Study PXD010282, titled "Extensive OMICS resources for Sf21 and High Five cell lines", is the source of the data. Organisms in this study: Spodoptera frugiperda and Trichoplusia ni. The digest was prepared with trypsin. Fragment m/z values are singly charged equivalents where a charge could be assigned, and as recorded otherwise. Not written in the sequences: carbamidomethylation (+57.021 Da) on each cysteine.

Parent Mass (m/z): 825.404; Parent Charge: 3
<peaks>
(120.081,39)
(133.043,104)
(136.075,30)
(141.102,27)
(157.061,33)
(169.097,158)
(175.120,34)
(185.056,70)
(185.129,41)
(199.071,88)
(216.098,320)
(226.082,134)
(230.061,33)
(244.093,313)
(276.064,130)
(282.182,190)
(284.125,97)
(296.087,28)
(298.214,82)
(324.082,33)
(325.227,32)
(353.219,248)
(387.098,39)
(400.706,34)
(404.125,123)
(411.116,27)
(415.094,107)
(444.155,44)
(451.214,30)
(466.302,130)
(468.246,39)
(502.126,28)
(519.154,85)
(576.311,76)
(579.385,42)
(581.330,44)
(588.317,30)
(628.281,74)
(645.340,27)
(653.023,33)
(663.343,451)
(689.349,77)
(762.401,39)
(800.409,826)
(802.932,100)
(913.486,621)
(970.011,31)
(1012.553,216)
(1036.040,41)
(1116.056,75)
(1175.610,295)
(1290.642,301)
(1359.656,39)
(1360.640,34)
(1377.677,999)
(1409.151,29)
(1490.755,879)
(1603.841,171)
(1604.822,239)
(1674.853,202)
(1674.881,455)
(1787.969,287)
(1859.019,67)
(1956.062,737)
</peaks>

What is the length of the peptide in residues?
22 residues long.

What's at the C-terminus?
R = arginine.

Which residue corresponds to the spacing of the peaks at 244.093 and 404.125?
Taking the difference yields 160.032, in agreement with cysteine (C) with carbamidomethylation, residue mass 160.031.

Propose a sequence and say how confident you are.
#1 NECDPALALLSDYVLHSSSNLR: secure, 99%

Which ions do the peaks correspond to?
  133.043 imm. C(cam)
  136.075 imm. Y
  141.102 PA-CO internal
  169.097 PA internal
  175.120 y1+
  185.129 AL internal
  216.098 a2+
  226.082 b2-H2O+
  244.093 b2+
  276.064 CD internal
  282.182 PAL internal
  284.125 DPA internal
  298.214 LAL internal
  353.219 PALA internal
  387.098 b3-NH3+
  400.706 y7++
  404.125 b3+
  444.155 CDPA internal
  466.302 PALAL internal
  502.126 b4-NH3+
  519.154 b4+
  576.311 y5+
  579.385 PALALL internal
  588.317 y10++
  645.340 y6-H2O+
  663.343 y6+
  689.349 y12++
  800.409 y7+
  913.486 y8+
  970.011 y18-NH3++
  1012.553 y9+
  1036.040 y19++
  1116.056 y20++
  1175.610 y10+
  1290.642 y11+
  1359.656 y12-H2O+
  1360.640 y12-NH3+
  1377.677 y12+
  1490.755 y13+
  1603.841 y14+
  1674.881 y15+
  1787.969 y16+
  1859.019 y17+
  1956.062 y18+